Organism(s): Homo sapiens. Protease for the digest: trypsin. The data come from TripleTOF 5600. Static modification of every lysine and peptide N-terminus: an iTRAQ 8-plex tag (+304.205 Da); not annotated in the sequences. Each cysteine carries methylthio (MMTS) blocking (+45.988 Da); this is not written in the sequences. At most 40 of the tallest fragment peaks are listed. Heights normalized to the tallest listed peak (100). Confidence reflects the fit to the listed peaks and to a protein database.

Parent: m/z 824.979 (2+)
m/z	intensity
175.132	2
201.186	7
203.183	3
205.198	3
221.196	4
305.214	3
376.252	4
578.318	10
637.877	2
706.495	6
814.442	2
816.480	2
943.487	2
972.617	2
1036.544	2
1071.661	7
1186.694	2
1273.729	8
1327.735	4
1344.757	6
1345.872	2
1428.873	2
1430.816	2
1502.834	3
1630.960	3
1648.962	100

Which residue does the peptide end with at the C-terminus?
Residue: lysine (K).

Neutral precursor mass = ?
Computed: 1647.943 Da. Method: (m/z − 1.00728) × 2.

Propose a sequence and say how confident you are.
{"ASDVHEVRK": "very high, 99%"}

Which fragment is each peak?
y(3)	706.495
y(6)	1071.661
y(7)	1186.694
y(8)	1273.729
b(1)	376.252
b(3)	578.318
b(5)	814.442
b(6)	943.487
prec-NH3^2	816.480
prec	1648.962
whole tag	305.214

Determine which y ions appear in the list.
y3, y6, y7 and y8.

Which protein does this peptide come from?
Pyruvate kinase PKM (PKM, P14618), residues 248 to 256.

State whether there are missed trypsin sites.
Yes; the enzyme missed 1, after R8.

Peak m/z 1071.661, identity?
You are looking at y(6) at m/z 1071.661, which corresponds to the last 6 residues (VHEVRK), charge 1+.